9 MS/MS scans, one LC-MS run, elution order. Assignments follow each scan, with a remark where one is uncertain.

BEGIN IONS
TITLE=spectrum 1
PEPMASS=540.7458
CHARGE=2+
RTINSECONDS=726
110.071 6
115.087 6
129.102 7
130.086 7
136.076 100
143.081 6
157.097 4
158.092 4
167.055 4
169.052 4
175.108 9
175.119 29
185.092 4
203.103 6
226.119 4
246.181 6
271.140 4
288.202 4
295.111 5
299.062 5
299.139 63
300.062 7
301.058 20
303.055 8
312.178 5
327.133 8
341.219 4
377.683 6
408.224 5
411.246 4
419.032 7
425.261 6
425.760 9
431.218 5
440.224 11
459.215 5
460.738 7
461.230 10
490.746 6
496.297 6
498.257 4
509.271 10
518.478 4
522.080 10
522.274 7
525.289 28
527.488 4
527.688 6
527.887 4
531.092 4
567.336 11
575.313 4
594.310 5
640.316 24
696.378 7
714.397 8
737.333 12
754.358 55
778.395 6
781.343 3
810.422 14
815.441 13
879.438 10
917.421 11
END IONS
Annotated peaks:
- 175.119: y1
- 312.178: y2
- 411.246: y3
- 525.289: y4
- 640.316: y5
- 754.358: y6
- 377.683: y6^2+
- 917.421: y7
- 459.215: y7^2+
- 327.133: b2
- 158.092: y1-NH3
- 737.333: y6-NH3
- 299.139: a2
- 110.071: imm(H)
- 136.076: imm(Y)
Peptide candidates:
- YYNN(+0.98)NVHR, 95%
Mods: deamidation on N4
Calculated mass: 1079.4785 Da
Precursor mass error: -1.3 ppm
From protein: Spermidine synthase (A0A0F7SNB1)
Neutral mass: 1079.477 Da
Order taken from the database: none

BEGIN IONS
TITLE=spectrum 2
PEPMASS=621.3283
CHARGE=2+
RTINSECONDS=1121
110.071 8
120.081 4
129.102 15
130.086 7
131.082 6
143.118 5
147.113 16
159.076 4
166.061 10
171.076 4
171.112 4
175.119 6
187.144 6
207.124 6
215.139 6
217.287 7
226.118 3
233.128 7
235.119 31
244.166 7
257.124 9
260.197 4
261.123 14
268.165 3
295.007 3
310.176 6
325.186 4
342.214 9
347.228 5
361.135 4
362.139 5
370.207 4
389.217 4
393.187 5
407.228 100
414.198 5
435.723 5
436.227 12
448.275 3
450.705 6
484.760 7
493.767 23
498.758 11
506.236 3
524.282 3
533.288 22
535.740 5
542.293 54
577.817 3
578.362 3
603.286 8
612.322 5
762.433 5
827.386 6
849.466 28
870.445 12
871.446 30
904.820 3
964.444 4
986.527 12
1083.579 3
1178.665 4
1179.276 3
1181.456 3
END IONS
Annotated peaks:
- 147.113: y1
- 260.197: y2
- 347.228: y3
- 448.275: y4
- 762.433: y7
- 849.466: y8
- 986.527: y9
- 493.767: y9^2+
- 1083.579: y10
- 542.293: y10^2+
- 577.817: y11^2+
- 159.076: b2
- 393.187: b4
- 129.102: y1-H2O
- 130.086: y1-NH3
- 484.760: y9-H2O^2+
- 533.288: y10-H2O^2+
- 964.444: b10-H2O
- 131.082: a2
- 612.322: p-H2O^2+
- 110.071: imm(H)
Peptide candidates:
- SAPHSTNVTSLK, 99%
Mods: none
Calculated mass: 1240.6412 Da
Precursor mass error: +0.7 ppm
From protein: WD40 repeat protein (A0A0F7SS55)
Neutral mass: 1240.642 Da
Order taken from the database: T6-V8

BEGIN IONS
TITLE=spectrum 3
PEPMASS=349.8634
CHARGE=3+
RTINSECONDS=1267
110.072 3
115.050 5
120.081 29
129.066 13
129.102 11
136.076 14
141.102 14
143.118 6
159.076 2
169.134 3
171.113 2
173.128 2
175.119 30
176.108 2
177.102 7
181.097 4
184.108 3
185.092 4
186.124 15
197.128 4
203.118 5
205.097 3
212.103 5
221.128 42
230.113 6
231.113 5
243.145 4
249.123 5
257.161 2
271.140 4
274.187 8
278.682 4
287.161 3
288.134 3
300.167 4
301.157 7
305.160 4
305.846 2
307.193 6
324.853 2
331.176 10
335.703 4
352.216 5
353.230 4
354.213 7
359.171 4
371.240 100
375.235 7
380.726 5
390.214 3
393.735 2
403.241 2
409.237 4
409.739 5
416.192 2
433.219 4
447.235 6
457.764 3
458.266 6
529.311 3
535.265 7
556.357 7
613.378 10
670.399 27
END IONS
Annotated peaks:
- 175.119: y1
- 274.187: y2
- 371.240: y3
- 186.124: y3^2+
- 613.378: y4
- 307.193: y4^2+
- 670.399: y5
- 335.703: y5^2+
- 409.237: y6^2+
- 129.066: b2
- 230.113: b3
- 257.161: y2-NH3
- 353.230: y3-H2O
- 354.213: y3-NH3
- 212.103: b3-H2O
- 359.171: b4-H2O
- 416.192: b5-H2O
- 169.134: internal PV-CO
- 177.102: internal FG-CO
- 197.128: internal PV
- 205.097: internal FG
- 221.128: internal TF-CO
- 231.113: internal TF-H2O
- 249.123: internal TF
- 300.167: internal GK(+114.04)
- 447.235: internal FGK(+114.04)
- 120.081: imm(F)
- 409.739: y6^2+ M+1
Peptide candidates:
- GATFGK(+114.04)PVR via the M+1 peak, 99%
Mods: a diglycine remnant of ubiquitin on K6
Calculated mass: 1045.5669 Da
From protein: Ribosomal protein L15 (A0A0F7SEZ5)
Neutral mass: 1046.568 Da (M+1 peak)
Order taken from the database: G1-A2

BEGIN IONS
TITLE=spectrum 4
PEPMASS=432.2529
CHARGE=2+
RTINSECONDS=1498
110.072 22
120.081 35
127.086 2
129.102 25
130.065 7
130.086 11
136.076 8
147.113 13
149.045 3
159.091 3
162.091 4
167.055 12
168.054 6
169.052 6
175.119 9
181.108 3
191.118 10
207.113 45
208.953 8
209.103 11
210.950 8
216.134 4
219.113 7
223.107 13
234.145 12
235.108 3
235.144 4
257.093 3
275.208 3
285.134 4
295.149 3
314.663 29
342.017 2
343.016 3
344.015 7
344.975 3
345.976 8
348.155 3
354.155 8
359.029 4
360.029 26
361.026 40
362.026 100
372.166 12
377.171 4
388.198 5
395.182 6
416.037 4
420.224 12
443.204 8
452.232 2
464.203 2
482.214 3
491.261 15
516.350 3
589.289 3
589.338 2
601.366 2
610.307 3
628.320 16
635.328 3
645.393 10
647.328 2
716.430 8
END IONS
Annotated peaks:
- 147.113: y1
- 275.208: y2
- 516.350: y4
- 645.393: y5
- 716.430: y6
- 219.113: b2
- 348.155: b3
- 129.102: y1-H2O
- 130.086: y1-NH3
- 191.118: a2
- 120.081: imm(F)
Peptide candidates:
- FAEIQKK, 65%
Neutral mass: 862.491 Da

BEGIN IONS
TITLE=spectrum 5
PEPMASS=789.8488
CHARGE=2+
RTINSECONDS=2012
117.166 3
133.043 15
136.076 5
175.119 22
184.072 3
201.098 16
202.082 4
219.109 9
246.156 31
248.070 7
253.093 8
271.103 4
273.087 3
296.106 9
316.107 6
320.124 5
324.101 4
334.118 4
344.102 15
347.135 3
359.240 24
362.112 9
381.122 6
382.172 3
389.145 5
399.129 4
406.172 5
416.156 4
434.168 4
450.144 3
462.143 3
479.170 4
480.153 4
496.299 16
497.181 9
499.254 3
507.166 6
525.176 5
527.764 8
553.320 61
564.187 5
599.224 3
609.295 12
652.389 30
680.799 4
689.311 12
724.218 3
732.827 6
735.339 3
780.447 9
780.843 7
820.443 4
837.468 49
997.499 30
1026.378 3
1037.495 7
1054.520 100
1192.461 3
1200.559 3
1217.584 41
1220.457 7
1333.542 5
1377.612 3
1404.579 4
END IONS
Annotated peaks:
- 175.119: y1
- 246.156: y2
- 359.240: y3
- 496.299: y4
- 553.320: y5
- 652.389: y6
- 780.447: y7
- 837.468: y8
- 997.499: y9
- 499.254: y9^2+
- 1054.520: y10
- 527.764: y10^2+
- 1217.584: y11
- 609.295: y11^2+
- 1377.612: y12
- 689.311: y12^2+
- 732.827: y13^2+
- 202.082: b3
- 362.112: b4
- 525.176: b5
- 1026.378: b10
- 1220.457: b12
- 1333.542: b13
- 1404.579: b14
- 820.443: y8-NH3
- 1037.495: y10-NH3
- 1200.559: y11-NH3
- 680.799: y12-NH3^2+
- 184.072: b3-H2O
- 344.102: b4-H2O
- 507.166: b5-H2O
- 564.187: b6-H2O
- 724.218: b7-H2O
- 334.118: a4
- 497.181: a5
- 1192.461: a12
- 780.843: p-H2O^2+
- 248.070: internal SC(+57.02)
- 296.106: internal C(+57.02)Y-CO
- 324.101: internal C(+57.02)Y
- 381.122: internal C(+57.02)YG
- 133.043: imm(C(cam))
- 136.076: imm(Y)
Peptide candidates:
- GGSC(+57.02)YGC(+57.02)GQVGHLAR, 99%
Mods: carbamidomethylation on C4 and carbamidomethylation on C7
Calculated mass: 1577.6827 Da
Precursor mass error: +0.2 ppm
From protein: Zinc knuckle domain protein (A0A0F7SHP6)
Neutral mass: 1577.683 Da
Order taken from the database: none

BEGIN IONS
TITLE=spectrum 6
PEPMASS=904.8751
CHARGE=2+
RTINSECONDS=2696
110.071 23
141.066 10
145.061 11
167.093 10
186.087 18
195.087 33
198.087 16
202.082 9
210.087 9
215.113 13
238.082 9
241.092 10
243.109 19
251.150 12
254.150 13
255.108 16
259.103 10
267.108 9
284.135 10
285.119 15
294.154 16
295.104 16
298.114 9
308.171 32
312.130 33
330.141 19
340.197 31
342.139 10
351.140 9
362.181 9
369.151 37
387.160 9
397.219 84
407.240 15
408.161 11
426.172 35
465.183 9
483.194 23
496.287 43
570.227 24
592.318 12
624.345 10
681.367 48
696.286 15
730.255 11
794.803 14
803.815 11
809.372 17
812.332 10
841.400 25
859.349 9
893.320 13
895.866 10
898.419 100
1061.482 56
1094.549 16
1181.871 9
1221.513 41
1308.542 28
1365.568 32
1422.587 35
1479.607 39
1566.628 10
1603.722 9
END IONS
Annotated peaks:
- 340.197: y3
- 397.219: y4
- 496.287: y5
- 624.345: y6
- 681.367: y7
- 841.400: y8
- 898.419: y9
- 1061.482: y10
- 1221.513: y11
- 1308.542: y12
- 1365.568: y13
- 1422.587: y14
- 1479.607: y15
- 1566.628: y16
- 812.332: y17^2+
- 186.087: b3
- 243.109: b4
- 330.141: b5
- 387.160: b6
- 803.815: b18^2+
- 312.130: b5-H2O
- 369.151: b6-H2O
- 426.172: b7-H2O
- 483.194: b8-H2O
- 570.227: b9-H2O
- 730.255: b10-H2O
- 893.320: b11-H2O
- 794.803: b18-H2O^2+
- 215.113: a4
- 895.866: p-H2O^2+
- 145.061: internal GS
- 167.093: internal GH-CO
- 195.087: internal GH
- 202.082: internal GSG
- 251.150: internal HL
- 259.103: internal GSGG
- 294.154: internal VGH
- 308.171: internal GHL
- 407.240: internal VGHL
- 110.071: imm(H)
Peptide candidates:
- GGAGSGGGSC(+57.02)YGC(+57.02)GQVGHLA, 99%
Mods: carbamidomethylation on C10 and carbamidomethylation on C13
Calculated mass: 1807.7366 Da
Precursor mass error: -0.5 ppm
From protein: Zinc knuckle domain protein (A0A0F7SHP6)
Neutral mass: 1807.736 Da
Order taken from the database: G1-A3, L19-A20

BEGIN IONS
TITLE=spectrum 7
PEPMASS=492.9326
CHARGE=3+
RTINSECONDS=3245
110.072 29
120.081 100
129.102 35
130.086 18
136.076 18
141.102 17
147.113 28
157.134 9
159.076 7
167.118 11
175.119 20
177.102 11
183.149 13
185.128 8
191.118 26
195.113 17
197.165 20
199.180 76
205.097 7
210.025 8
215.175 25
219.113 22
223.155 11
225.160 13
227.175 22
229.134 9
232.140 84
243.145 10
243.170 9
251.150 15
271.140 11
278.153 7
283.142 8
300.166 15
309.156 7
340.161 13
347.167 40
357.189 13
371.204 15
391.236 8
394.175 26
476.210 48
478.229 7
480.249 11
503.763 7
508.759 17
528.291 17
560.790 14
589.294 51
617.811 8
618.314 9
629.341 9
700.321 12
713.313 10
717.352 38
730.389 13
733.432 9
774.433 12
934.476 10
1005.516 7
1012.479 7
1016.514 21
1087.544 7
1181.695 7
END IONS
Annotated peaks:
- 147.113: y1
- 278.153: y2
- 391.236: y3
- 528.291: y4
- 629.341: y5
- 730.389: y6
- 934.476: y8
- 1005.516: y9
- 357.189: b2
- 129.102: y1-H2O
- 130.086: y1-NH3
- 340.161: b2-NH3
- 110.072: imm(H)
- 120.081: imm(F)
Peptide candidates:
- NK(+114.04)IAGFTTHLMK via the M+2 peak, 98%
Mods: a diglycine remnant of ubiquitin on K2
Calculated mass: 1473.7762 Da
From protein: 40s ribosomal protein s17 (A0A0F7SNK2)
Neutral mass: 1475.776 Da (M+2 peak)
Order taken from the database: N1-K2, G5-F6

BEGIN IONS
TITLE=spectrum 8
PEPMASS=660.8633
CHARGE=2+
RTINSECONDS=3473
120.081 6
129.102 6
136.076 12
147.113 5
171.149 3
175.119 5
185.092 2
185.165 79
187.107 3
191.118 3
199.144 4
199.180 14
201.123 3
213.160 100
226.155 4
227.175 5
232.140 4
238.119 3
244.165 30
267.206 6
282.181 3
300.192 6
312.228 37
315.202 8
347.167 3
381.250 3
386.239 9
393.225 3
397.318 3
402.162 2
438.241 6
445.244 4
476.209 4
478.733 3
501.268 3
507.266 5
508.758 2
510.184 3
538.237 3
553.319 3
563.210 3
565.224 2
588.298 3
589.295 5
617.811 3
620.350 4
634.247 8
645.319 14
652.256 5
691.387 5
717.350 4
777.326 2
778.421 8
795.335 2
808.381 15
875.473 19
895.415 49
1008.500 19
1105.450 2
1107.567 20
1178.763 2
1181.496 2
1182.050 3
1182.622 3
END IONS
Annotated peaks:
- 147.113: y1
- 244.165: y2
- 315.202: y3
- 386.239: y4
- 501.268: y5
- 588.298: y6
- 645.319: y7
- 808.381: y8
- 895.415: y9
- 1008.500: y10
- 1107.567: y11
- 213.160: b2
- 312.228: b3
- 129.102: y1-H2O
- 226.155: y2-H2O
- 185.165: a2
- 171.149: internal VV-CO
- 199.144: internal VV
- 201.123: internal IS
- 282.181: internal VIS-H2O
- 300.192: internal VIS
- 136.076: imm(Y)
Peptide candidates:
- IVVISYGSDAAPK via the M+1 peak, 99%
Mods: none
Calculated mass: 1318.7133 Da
From protein: Protein disulfide-isomerase (A0A0F7SSP2)
Neutral mass: 1319.712 Da (M+1 peak)
Order taken from the database: I1-V2

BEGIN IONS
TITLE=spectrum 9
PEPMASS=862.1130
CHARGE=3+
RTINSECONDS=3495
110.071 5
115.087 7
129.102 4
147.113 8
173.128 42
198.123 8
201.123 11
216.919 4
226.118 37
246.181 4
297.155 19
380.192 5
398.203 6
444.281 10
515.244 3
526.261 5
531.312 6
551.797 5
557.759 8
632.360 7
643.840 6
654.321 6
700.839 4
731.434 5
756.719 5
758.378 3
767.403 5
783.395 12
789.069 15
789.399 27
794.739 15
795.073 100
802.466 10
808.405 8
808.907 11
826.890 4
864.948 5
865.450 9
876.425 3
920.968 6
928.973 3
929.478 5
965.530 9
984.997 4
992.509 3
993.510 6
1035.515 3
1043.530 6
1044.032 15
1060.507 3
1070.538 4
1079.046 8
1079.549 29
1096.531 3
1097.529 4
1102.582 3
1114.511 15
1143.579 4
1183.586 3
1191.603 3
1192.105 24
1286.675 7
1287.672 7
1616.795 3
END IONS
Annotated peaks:
- 147.113: y1
- 246.181: y2
- 444.281: y4
- 531.312: y5
- 632.360: y6
- 731.434: y7
- 802.466: y8
- 965.530: y9
- 1102.582: y10
- 551.797: y10^2+
- 1286.675: y12
- 643.840: y12^2+
- 808.405: y15^2+
- 864.948: y16^2+
- 928.973: y17^2+
- 1043.530: y19^2+
- 1079.046: y20^2+
- 1191.603: y22^2+
- 794.739: y22^3+
- 201.123: b2
- 129.102: y1-H2O
- 1070.538: y20-NH3^2+
- 173.128: a2
- 297.155: internal PQA
- 398.203: internal PQAT
- 526.261: internal PQATQ
- 654.321: internal PQATQQ
- 110.071: imm(H)
- 795.073: y22^3+ M+1
- 808.907: y15^2+ M+1
- 865.450: y16^2+ M+1
- 929.478: y17^2+ M+1
- 1044.032: y19^2+ M+1
- 1079.549: y20^2+ M+1
- 1192.105: y22^2+ M+1
- 1287.672: y12 M+1
Peptide candidates:
- TVPQATQQITNNPSHYAVTSPTVK via the M+2 peak, 60%
- TVPQATQQITN(+0.98)NPSHYAVTSPTVK via the M+1 peak, 20%
- TVPQATQQITNN(+0.98)PSHYAVTSPTVK via the M+1 peak, 5%
From protein: Uncharacterized protein (A0A0F7SSD1)
Neutral mass: 2583.317 Da (M+2 peak)

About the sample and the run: Organism: Phaffia rhodozyma. The proteins were cleaved with trypsin. The peptide ions were fragmented by HCD; the mass spectrometer was Q Exactive HF-X.